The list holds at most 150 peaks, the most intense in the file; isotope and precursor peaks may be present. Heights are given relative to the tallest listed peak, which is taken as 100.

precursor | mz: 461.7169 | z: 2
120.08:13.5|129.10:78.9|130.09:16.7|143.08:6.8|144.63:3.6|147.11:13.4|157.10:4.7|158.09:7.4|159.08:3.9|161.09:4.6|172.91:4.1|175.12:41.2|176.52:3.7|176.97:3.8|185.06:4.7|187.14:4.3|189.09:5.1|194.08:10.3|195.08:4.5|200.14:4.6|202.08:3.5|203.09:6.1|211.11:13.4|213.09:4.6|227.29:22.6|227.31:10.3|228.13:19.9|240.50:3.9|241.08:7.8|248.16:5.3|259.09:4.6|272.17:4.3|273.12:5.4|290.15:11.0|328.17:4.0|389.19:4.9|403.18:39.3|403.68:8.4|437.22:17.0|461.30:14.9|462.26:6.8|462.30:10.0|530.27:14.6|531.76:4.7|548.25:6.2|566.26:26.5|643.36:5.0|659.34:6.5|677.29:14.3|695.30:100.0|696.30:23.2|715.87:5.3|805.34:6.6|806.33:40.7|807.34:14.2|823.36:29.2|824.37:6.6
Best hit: VQEEFDR (confidence 99%)
Monoisotopic mass: 921.4192 Da; Bonds covered: 6 of 6; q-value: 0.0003; Residues the ladder does not order: none
Assignments: 695.30 y5, 175.12 y1, 806.33 y6-17, 403.18 y6-18(2+), 823.36 y6, 566.26 y4, 696.30 y5 13C, 228.13 b2, 437.22 y3, 677.29 y5-18, 807.34 y6-17 13C, 120.08 imm F, 211.11 b2-17, 290.15 y2, 403.68 y6-18(2+) 13C, 241.08 int. EE-18, 158.09 y1-17, 824.37 y6 13C, 805.34 y6-18, 548.25 y4-18, 273.12 y2-17, 200.14 a2, 259.09 int. EE

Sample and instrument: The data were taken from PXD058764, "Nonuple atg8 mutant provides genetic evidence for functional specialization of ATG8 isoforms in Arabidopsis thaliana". The sample was taken from Arabidopsis thaliana. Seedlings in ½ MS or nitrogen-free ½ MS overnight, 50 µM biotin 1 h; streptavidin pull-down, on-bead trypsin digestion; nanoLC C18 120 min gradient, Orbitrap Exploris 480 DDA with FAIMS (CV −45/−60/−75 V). Sample details: strain: Col-0; material: seedlings, 7-day-old; extract: streptavidin pull-down of biotinylated proteins, on-bead trypsin digest. Peptides were generated by digestion with trypsin. Fragment spectra were generated by HCD and measured on Orbitrap Exploris 480.